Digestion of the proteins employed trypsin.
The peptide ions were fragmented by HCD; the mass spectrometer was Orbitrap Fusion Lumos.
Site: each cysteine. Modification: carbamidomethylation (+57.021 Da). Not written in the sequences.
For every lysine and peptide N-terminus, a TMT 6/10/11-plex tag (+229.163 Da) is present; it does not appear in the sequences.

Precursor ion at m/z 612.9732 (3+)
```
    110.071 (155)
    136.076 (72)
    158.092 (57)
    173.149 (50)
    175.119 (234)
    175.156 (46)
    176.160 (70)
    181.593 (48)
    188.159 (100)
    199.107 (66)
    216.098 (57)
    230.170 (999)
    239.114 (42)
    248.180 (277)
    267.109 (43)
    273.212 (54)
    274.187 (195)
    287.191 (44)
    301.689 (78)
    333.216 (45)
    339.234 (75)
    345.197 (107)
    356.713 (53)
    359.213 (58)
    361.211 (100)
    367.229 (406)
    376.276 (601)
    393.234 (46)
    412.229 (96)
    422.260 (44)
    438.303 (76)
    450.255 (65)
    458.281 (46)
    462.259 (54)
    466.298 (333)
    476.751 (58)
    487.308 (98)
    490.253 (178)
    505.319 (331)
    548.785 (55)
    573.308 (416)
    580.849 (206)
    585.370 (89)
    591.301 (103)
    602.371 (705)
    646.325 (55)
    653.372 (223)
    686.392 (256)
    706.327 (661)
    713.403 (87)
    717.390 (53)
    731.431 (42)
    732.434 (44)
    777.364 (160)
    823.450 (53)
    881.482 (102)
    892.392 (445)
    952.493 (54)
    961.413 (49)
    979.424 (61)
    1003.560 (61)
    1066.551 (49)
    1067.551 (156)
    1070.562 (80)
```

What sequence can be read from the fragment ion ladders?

The precursor ion at m/z 612.9732 carries charge 3+, so its neutral mass is 1835.898 Da.

y ions in order from the C-terminus, measured from water plus a proton (19.018):
y1 376.276: +357.258 = K(+229.16)
y2 505.319: +129.043 = E
y3 602.371: +97.052 = P
Difference between MH+ and the last y ion: 1234.53 = unidentified residues

The b series is read from the N-terminus and starts from a proton (1.007):
b1 361.211: +360.204 = M with the terminal +229.16
b2 490.253: +129.042 = E
b3 591.301: +101.048 = T
b4 706.327: +115.026 = D
b5 777.364: +71.037 = A
b6 892.392: +115.028 = D
b7 979.424: +87.032 = S

From b 979.424, y 602.371 and the neutral mass: 256.12 = maybe Q + Q

Sequence with mass gaps: METDADS(256.12 Da)PEK.

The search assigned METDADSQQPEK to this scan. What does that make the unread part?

256.12 = QQ (calculated 256.117)
Whole peptide: calculated 1835.898 Da, measured 1835.898.

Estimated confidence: confident
Matched peaks: 230.170 [cleaved tag]; 301.689 [y3²⁺]; 333.216 [a1]; 356.713 [y4-H2O²⁺]; 361.211 [b1]; 376.276 [y1]; 462.259 [a2]; 487.308 [y2-H2O]; 490.253 [b2]; 505.319 [y2]; 591.301 [b3]; 602.371 [y3]; 706.327 [b4]; 713.403 [y4-NH3]; 777.364 [b5]; 892.392 [b6]; 961.413 [b7-H2O]; 979.424 [b7]
Probably mixed in: DIDIHEVR (2+), giving 175.119 [y1]; 274.187 [y2]; 458.281 [b2]; 573.308 [b3]; 653.372 [y5]; 686.392 [b4]; 823.450 [b5]; 881.482 [y7]; 952.493 [b6]